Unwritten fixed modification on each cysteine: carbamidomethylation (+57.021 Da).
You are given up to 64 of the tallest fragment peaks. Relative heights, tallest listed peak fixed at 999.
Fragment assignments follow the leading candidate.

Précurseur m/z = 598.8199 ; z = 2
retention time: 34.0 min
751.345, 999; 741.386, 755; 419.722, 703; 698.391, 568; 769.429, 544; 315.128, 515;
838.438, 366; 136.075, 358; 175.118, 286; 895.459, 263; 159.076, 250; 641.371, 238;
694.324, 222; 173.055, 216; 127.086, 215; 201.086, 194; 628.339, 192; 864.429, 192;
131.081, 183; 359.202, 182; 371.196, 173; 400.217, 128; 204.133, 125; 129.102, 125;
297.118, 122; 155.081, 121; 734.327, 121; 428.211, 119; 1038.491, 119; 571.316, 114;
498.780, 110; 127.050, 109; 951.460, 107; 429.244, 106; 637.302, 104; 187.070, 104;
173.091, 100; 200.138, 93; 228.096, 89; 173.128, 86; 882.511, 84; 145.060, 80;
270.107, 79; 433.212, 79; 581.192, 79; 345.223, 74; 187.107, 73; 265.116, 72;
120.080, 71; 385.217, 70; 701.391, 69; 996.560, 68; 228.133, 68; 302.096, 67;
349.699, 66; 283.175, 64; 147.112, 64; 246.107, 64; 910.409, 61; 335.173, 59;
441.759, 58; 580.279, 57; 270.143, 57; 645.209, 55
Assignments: y1 +R = 175.118, y3 +PS = 359.202, y6 +PGK = 641.371, y7 +G = 698.391, y7(2+) = 349.699, y8 +A = 769.429, y8(2+) = 385.217, y9 +L = 882.511, y9(2+) = 441.759, y10 +N = 996.560, y10(2+) = 498.780, b2 +AE = 201.086, b3 +N = 315.128, b4 +L = 428.211, b9 = 838.438, b9(2+) = 419.722, b3-18 = 297.118, a2 = 173.091, a4 = 400.217, int PGK = 283.175
Best match: AENLAGPGKPSR
Probability correct: 99%
Modifications: none
Formula: C50H85N17O17
Protein's organism: Mus musculus
Residues the ladder does not order: A1-E2, P7-K9, P10-S11

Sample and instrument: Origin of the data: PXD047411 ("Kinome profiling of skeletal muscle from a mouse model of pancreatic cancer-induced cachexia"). Origin (species): Mus musculus. Sample details: strain: C57BL/6J; material: quadriceps muscle; extract: multiplexed kinase inhibitor bead enrichment. The protease here was trypsin. Instrument = Q Exactive HF; fragmentation = HCD.